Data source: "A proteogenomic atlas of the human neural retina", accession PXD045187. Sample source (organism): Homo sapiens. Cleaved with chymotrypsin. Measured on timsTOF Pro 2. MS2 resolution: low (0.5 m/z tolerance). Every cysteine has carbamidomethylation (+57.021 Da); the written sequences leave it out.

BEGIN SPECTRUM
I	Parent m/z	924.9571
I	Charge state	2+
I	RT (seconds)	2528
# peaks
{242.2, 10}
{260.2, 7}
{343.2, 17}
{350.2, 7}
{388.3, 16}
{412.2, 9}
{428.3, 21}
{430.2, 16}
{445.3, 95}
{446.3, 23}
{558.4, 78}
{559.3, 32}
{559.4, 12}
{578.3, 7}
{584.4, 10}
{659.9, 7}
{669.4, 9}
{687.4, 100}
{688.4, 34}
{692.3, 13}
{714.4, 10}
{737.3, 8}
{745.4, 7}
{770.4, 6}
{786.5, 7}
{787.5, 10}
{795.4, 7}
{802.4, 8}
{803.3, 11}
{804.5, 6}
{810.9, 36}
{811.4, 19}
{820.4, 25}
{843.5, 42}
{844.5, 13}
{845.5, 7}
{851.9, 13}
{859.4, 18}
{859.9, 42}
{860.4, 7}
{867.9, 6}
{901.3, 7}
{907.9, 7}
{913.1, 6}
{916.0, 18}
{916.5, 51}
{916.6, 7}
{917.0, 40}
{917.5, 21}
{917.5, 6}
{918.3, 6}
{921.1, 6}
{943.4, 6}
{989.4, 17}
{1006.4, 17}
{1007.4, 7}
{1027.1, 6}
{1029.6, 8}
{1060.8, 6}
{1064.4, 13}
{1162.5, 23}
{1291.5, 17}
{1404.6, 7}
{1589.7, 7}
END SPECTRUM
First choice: DINSFDQWGVELGKQL
Chance of being right: 99%
Alternative assignments: -
Mods: none
Formula: C83H125N21O27
Calculated mass: 1847.9054 Da
From protein: Glucose-6-phosphate isomerase (GPI, P06744)
Neutral mass: 1847.900 Da
Peak annotations:
y2-18 242.2
y2 260.2
b3 343.2
y3 388.3
b4-18 412.2
y4-17 428.3
b4 430.2
y4 445.3
y4 isotope 446.3
y5 558.4
y5 isotope 559.3
y6-18 669.4
y6 687.4
y6 isotope 688.4
b6 692.3
y7 786.5
b14^2 795.4
b7-18 802.4
b7-17 803.3
b7-17 isotope 804.5
y14^2 810.9
b7 820.4
y8 843.5
y8 isotope 844.5
b15^2 859.4
y15^2 867.9
p-18^2 916.5
b8-17 989.4
b8 1006.4
b8 isotope 1007.4
y9 1029.6
b10 1162.5
b11 1291.5
b12 1404.6
b14 1589.7